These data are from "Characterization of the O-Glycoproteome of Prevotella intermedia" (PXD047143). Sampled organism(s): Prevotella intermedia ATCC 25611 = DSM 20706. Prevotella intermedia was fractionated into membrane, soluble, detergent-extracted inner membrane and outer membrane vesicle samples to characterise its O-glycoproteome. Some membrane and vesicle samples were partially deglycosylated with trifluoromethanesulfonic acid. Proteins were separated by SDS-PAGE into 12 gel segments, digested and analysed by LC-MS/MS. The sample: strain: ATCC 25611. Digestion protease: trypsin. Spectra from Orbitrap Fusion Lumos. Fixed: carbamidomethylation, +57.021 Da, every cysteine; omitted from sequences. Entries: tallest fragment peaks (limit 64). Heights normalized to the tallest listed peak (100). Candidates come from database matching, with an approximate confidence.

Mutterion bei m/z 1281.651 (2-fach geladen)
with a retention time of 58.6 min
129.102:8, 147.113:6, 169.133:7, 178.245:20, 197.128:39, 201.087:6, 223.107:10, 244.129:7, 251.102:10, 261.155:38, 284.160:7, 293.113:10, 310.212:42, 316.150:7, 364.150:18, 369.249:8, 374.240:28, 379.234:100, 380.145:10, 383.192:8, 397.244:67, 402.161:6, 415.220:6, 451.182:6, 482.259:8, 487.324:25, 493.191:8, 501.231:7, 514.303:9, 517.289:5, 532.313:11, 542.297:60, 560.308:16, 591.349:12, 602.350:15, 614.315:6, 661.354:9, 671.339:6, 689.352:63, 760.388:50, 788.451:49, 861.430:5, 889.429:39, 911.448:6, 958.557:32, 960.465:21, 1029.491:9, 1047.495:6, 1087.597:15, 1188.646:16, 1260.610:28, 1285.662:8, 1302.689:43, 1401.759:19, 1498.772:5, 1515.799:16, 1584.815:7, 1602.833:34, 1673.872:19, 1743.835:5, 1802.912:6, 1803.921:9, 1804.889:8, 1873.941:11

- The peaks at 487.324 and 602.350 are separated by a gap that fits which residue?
  The peaks are 115.026 apart, matching aspartate (D) with residue mass 115.027.

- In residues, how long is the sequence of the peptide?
  The peptide has 24 residues.

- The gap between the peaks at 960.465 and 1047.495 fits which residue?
  Spacing 87.030 -> serine (S), residue mass 87.032.

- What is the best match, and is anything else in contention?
  IGLSYEAEPSNVNTEGIVSDIINK (prob. 0.90); else IGLSYEAPESNVNTEGIVSDIINK (prob. 0.05)

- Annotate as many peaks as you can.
  * 129.102 = y1-H2O
* 147.113 = y1
* 244.129 = y2-NH3
* 261.155 = y2
* 316.150 = int(SDI)
* 364.150 = int(YEA)
* 374.240 = y3
* 380.145 = int(SYE)
* 402.161 = int(NTEG)
* 415.220 = int(IVSD)
* 451.182 = int(SYEA)
* 487.324 = y4
* 493.191 = int(YEAE)
* 602.350 = y5
* 788.451 = y7
* 958.557 = y9
* 960.465 = b9
* 1029.491 = b10-H2O
* 1047.495 = b10
* 1087.597 = y10
* 1188.646 = y11
* 1260.610 = b12
* 1285.662 = y12-NH3
* 1302.689 = y12
* 1401.759 = y13
* 1498.772 = y14-NH3
* 1515.799 = y14
* 1584.815 = y15-H2O
* 1602.833 = y15

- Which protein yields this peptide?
  ATPase (CUC04_10420, A0A2G9IDD7), residues 304 to 327.

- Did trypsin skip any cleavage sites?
  No, none.